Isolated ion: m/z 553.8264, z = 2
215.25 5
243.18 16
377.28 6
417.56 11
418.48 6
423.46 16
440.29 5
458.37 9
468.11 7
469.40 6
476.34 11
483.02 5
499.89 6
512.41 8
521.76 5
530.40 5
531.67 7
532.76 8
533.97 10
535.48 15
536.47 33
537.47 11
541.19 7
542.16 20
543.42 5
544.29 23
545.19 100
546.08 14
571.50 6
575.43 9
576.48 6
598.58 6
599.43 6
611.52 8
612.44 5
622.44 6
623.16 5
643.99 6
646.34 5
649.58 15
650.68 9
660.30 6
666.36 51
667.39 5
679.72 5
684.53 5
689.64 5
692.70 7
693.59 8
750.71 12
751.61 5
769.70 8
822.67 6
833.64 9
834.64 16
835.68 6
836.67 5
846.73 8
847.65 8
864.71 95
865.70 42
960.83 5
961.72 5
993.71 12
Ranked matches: {"IENTILYIK": "99%"}
Mods: none
Calculated mass: 1105.6383 Da
Explained intensity: 51%
Backbone bonds with an ion: 8 of 8
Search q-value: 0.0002
What each peak is: y3 at 423.46 | y4 at 536.47 | y5 at 649.58 | y6 at 750.71 | y7 at 864.71 | y8 at 993.71 | b2 at 243.18 | b4 at 458.37 | b5 at 571.50 | b6 at 684.53 | b7 at 847.65 | b8 at 960.83 | y7-H2O at 846.73 | b4-H2O at 440.29 | a2 at 215.25 | a5 at 543.42 | prec-H2O²⁺ at 545.19 | y4 13C at 537.47 | y6 13C at 751.61 | y7 13C at 865.70

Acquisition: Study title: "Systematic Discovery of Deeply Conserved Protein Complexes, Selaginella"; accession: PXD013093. Sample species: Selaginella moellendorffii. Sample conditions: run type: fraction series; material: green tissue; extract: native protein extract, size exclusion chromatography; fraction: SEC fraction 12. Proteolytic enzyme: trypsin. The instrument was Orbitrap Fusion Lumos. Low-resolution MS/MS; allow 0.5 m/z on fragment masses.